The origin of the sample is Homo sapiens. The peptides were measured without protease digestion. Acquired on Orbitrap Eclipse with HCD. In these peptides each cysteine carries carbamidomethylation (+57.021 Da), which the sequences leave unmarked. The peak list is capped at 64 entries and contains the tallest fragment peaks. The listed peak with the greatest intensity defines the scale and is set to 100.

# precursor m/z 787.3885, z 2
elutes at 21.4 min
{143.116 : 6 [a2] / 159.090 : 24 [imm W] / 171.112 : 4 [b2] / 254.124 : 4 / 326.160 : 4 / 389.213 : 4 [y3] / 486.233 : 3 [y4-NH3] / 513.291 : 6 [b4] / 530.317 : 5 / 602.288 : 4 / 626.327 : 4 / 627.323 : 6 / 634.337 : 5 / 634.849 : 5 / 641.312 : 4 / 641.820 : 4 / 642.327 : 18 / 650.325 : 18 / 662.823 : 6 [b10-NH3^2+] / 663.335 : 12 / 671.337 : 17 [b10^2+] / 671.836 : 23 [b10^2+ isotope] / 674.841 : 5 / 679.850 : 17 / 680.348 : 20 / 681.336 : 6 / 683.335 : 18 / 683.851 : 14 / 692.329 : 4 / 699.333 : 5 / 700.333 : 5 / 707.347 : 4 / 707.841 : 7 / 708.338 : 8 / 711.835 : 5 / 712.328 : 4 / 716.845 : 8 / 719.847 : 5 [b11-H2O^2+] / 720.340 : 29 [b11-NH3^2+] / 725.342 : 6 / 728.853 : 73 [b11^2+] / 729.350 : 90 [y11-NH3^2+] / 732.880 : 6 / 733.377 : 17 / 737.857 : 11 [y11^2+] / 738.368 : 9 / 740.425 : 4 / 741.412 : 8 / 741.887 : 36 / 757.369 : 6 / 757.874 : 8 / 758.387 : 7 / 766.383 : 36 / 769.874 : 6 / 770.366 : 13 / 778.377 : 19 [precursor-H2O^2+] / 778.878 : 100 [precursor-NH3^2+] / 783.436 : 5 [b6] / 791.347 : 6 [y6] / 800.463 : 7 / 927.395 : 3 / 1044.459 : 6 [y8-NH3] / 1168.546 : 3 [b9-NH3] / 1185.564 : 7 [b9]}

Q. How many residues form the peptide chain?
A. A total of 12 residues.

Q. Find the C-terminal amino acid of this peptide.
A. Valine (V)

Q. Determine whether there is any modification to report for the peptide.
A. No.

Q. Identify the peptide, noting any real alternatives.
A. VAWRNRCQNRDV
Reliability: 0.99

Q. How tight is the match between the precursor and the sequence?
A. That is an error of -4.3 ppm, since the calculated m/z is 787.3919.

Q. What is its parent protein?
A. Lysozyme C (LYZ, P61626), residues 128 to 139.

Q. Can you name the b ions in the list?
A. b2, b4, b6, b9, b10 and b11.

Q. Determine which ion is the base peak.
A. The peak at m/z 778.878 is the ion precursor-NH3^2+, which here means the whole peptide after loss of ammonia.